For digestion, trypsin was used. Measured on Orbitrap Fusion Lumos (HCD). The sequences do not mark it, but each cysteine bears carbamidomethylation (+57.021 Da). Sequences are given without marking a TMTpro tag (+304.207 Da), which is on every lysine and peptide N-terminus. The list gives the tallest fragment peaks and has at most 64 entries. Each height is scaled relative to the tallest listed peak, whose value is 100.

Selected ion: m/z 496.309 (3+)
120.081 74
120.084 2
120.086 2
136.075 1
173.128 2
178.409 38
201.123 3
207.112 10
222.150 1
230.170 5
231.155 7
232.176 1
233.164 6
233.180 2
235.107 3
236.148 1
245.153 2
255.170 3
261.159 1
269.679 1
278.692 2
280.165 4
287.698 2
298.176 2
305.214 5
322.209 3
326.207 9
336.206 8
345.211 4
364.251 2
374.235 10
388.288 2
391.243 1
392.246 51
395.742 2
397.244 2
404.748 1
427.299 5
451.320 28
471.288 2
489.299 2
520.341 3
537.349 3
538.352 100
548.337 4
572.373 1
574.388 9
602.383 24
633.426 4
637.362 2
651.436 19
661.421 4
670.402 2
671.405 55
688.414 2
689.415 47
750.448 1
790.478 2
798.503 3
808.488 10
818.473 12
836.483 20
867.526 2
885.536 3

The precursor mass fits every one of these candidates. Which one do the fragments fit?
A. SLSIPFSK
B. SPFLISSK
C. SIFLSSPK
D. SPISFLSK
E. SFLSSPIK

Answer D: SPISFLSK.

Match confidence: secure
Labelled peaks: 120.081 imm F | 173.128 internal IS-CO | 201.123 internal IS | 207.112 internal SF-CO | 233.164 internal FL-CO | 235.107 internal SF | 261.159 internal FL | 269.679 y2++ | 280.165 internal PIS-H2O | 298.176 internal PIS | 305.214 intact tag | 364.251 a1 | 391.243 y4-NH3++ | 392.246 b1 | 451.320 y1 | 471.288 b2-H2O | 489.299 b2 | 520.341 y2-H2O | 538.352 y2 | 548.337 y7++ | 574.388 a3 | 602.383 b3 | 633.426 y3-H2O | 651.436 y3 | 661.421 a4 | 671.405 b4-H2O | 689.415 b4 | 798.503 y4 | 808.488 a5 | 818.473 b5-H2O | 836.483 b5 | 867.526 y5-H2O | 885.536 y5